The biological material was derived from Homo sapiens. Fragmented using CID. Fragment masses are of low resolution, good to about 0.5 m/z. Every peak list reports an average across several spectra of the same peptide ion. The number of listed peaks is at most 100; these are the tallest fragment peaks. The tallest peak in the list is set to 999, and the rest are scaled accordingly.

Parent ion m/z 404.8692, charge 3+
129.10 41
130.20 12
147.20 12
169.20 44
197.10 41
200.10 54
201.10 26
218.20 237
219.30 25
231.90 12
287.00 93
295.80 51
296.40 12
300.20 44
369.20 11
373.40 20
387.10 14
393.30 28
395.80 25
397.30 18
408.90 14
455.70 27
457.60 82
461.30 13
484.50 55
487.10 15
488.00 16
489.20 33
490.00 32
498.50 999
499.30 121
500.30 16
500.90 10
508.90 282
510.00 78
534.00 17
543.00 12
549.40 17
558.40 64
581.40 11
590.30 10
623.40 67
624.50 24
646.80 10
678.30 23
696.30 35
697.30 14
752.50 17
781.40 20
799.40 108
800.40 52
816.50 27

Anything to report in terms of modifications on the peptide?
No, none.

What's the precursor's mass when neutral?
Take the m/z, subtract 1.00728, multiply what remains by 3, and you get 1211.586 Da.

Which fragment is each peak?
y2	218.20
y5^2	295.80
y7	816.50
y8^2	457.60
y9^2	508.90
y10^2	558.40
b2	197.10
b3	300.20
b6	623.40
b9^2	498.50
y1-H2O	129.10
y2-H2O	200.10
y5-H2O^2	287.00
y7-NH3	799.40
a2	169.20
b6 13C	624.50
y7-NH3 13C	800.40

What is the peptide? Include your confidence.
PVCPPEEKDAK - secure, 99%